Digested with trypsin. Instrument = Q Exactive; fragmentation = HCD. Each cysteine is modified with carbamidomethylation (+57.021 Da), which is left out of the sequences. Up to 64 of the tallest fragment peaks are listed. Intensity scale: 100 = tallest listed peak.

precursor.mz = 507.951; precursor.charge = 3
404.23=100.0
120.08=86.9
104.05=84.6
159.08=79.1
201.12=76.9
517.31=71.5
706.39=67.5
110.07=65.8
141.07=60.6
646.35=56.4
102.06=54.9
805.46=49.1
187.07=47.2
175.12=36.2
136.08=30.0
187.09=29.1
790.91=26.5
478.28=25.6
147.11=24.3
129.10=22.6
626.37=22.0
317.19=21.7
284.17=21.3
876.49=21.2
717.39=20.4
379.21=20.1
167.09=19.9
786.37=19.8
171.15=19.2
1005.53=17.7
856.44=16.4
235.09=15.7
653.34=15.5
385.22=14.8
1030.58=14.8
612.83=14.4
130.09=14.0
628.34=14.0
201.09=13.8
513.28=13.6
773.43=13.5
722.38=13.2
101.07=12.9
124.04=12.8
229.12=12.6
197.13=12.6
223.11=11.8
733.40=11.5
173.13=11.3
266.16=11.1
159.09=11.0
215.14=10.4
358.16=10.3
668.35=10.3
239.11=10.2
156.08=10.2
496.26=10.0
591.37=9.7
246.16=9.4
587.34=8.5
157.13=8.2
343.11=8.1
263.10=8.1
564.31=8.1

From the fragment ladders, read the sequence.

A neutral mass of 1520.831 Da follows from the precursor at m/z 507.951 with charge 3+.

y series, read from the C-terminus, beginning at water plus a proton (19.018):
y1 175.12: +156.10 = R
y2 246.16: +71.04 = A
y3 317.19: +71.03 = A
y4 404.23: +87.04 = S
y5 517.31: +113.08 = L/I
y6 646.35: +129.04 = E
y7 717.39: +71.04 = A
Last y ion to MH+: 804.45 = a gap (residues unknown)

Start at 1.007 (a proton) and follow the b series from the N-terminus:
b(n) 379.21: +378.20 = a gap (residues unknown)
b(n) 478.28: +99.07 = V
b(n) 591.37: +113.09 = L/I
b(n) 706.39: +115.02 = D
b(n) 805.46: +99.07 = V
b(n) 876.49: +71.03 = A
b(n) 1005.53: +129.04 = E

What the steps support is [378.20 Da]VLDVAELSAAR; they leave the rest open. I and L are not distinguished.

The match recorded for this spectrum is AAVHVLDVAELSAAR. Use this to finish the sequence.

AAVH accounts for the 378.20 gap (calc. 378.202).
Peptide mass: 1520.831 Da (calculated).

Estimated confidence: 0.99
Peak labels: 102.06 (E immonium), 110.07 (H immonium), 175.12 (y1), 246.16 (y2), 317.19 (y3), 379.21 (b4), 404.23 (y4), 478.28 (b5), 517.31 (y5), 591.37 (b6), 628.34 (y6-H2O), 646.35 (y6), 706.39 (b7), 717.39 (y7), 805.46 (b8), 876.49 (b9), 1005.53 (b10)